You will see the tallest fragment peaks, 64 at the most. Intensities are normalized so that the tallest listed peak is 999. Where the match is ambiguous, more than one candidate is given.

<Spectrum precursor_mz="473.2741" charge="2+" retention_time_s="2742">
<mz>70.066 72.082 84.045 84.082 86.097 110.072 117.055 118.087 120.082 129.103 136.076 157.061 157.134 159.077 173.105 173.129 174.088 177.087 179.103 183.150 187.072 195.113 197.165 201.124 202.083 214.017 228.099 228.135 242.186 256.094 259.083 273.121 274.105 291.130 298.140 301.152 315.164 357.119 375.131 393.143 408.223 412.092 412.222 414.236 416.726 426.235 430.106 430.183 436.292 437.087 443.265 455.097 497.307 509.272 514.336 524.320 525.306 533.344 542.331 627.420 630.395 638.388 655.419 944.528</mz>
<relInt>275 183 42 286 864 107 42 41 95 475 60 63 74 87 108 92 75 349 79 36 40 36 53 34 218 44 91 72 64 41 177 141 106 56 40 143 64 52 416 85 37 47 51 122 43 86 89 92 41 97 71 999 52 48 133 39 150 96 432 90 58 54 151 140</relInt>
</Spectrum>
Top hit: KLSNVINSA
Chance of being right: 0.99
PTMs: none
Molecular formula: C40H72N12O14
Calculated monoisotopic mass: 944.5291 Da
Bonds covered: 5 of 8
Protein: Calcium-independent phospholipase A2-gamma (PNPLA8, Q9NP80)
Protein positions: 679-687
Measured neutral mass: 944.534 Da
Assignments: 86.097 imm(L/I), 542.331 b5, 177.087 y2, 84.082 imm(K-NH3), 72.082 imm(V), 655.419 b6, 525.306 b5-NH3, 301.152 internal SNV, 273.121 y3-H2O, 514.336 a5, 414.236 internal LSNV, 274.105 y3-NH3, 627.420 a6, 159.077 y2-H2O, 426.235 b4-NH3, 443.265 b4, 242.186 b2, 315.164 internal LSN, 291.130 y3, 638.388 b6-NH3, 524.320 b5-H2O

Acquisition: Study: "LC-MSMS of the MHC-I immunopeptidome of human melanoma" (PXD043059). Organism of origin: Homo sapiens. Sample conditions: extract: MHC class I immunoprecipitated peptides. Which protease was used? None; the peptides were measured undigested. The measurements were made on orbitrap.